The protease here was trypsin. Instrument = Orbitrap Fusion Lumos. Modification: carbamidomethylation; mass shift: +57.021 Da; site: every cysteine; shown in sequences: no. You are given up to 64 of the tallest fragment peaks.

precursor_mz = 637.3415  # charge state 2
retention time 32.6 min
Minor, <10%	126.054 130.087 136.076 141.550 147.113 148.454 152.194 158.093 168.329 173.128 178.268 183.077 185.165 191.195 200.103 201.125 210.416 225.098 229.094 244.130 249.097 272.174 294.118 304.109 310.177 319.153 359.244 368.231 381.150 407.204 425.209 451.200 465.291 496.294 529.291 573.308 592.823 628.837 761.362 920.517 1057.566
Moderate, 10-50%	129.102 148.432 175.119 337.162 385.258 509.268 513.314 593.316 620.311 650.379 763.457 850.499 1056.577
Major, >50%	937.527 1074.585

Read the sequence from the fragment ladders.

Since the precursor at m/z 637.3415 has charge 2+, its neutral mass is 1272.668 Da.

For the y series, read from the C-terminus and start from water plus a proton (19.018):
y1 175.119: +156.101 = R
y3 385.258: +210.139 = a mass that would fit L/I + P
y4 513.314: +128.056 = Q
y5 650.379: +137.065 = H
y6 763.457: +113.078 = L/I
y7 850.499: +87.042 = S
y8 937.527: +87.028 = S
y9 1074.585: +137.058 = H
Mass difference, last y ion to MH+: 199.09 = a mass that would fit A + Q

With a proton (1.007) as the starting point, the b ladder from the N-terminus reads:
b2 200.103: +199.096 = a mass that would fit A + Q
b3 337.162: +137.059 = H
b? 761.362: +424.200 = residues not identified by this step

Partial sequence: {199.096}HSSLHQ{210.139}R. Leu and Ile weigh the same, so both are written L.

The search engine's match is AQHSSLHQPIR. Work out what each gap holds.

AQ weighs 199.096, for the gap of 199.096.
PI weighs 210.137, for the gap of 210.139.
Calculated mass 1272.669 Da; observed 1272.668 Da.

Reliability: 99%
Matched peaks: y1-NH3 (158.093), internal-SL-CO (173.128), y1 (175.119), b2-NH3 (183.077), b2 (200.103), internal-SL (201.125), internal-HS (225.098), b3-H2O (319.153), b3 (337.162), y3-NH3 (368.231), y3 (385.258), y4-NH3 (496.294), y4 (513.314), y9-NH3^2 (529.291), y10-H2O^2 (592.823), y10-NH3^2 (593.316), precursor-NH3^2 (628.837), y5 (650.379), b7 (761.362), y6 (763.457), y7 (850.499), y8 (937.527), y9-H2O (1056.577), y9-NH3 (1057.566), y9 (1074.585)